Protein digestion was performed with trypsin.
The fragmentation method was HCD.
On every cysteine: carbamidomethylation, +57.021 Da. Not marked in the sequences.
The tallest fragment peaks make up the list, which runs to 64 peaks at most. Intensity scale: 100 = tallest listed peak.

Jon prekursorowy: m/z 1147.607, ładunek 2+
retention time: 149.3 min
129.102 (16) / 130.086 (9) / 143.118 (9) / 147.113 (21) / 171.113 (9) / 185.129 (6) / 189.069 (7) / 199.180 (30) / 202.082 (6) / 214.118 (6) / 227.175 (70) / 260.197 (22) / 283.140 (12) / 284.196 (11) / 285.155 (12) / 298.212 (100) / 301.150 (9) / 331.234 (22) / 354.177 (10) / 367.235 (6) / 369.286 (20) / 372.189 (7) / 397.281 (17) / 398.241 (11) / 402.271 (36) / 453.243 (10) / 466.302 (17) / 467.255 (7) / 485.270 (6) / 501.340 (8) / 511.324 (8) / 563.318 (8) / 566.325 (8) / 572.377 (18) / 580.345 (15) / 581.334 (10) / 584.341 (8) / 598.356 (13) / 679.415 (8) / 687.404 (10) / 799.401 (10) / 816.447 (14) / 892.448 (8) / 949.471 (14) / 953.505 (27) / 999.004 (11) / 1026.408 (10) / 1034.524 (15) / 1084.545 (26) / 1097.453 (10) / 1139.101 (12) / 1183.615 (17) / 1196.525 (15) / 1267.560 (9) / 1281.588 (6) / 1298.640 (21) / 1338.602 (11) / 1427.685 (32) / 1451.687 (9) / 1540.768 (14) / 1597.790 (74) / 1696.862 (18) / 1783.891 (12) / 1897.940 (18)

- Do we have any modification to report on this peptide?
  Negative.

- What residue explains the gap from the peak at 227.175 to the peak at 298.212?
  Observed difference: 71.037. Matching residue: alanine (A). Residue mass: 71.037.

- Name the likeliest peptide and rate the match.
  ILAVNSVGLEDVMHEDAVAALK
Certainty: very strong
Other candidates: none

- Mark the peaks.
  y1-18 at 129.102; y1-17 at 130.086; internal AV-28 at 143.118; y1 at 147.113; internal AV at 171.113; internal LA at 185.129; a2 at 199.180; internal NS at 202.082; internal VN at 214.118; b2 at 227.175; y2 at 260.197; internal VNS-18 at 283.140; internal LAV at 284.196; internal AVN at 285.155; b3 at 298.212; internal VNS at 301.150; y3 at 331.234; a4 at 369.286; internal AVNS at 372.189; b4 at 397.281; internal LAVN at 398.241; y4 at 402.271; y5 at 501.340; b5 at 511.324; y6 at 572.377; b6-18 at 580.345; b6-17 at 581.334; b6 at 598.356; b7-18 at 679.415; y7 at 687.404; y15^2+ at 799.401; y8 at 816.447; y17^2+ at 892.448; y18^2+ at 949.471; y9 at 953.505; y19^2+ at 999.004; y20^2+ at 1034.524; y10 at 1084.545; p-17^2+ at 1139.101; y11 at 1183.615; y12 at 1298.640; y13 at 1427.685; y14 at 1540.768; y15 at 1597.790; y16 at 1696.862; y17 at 1783.891; y18 at 1897.940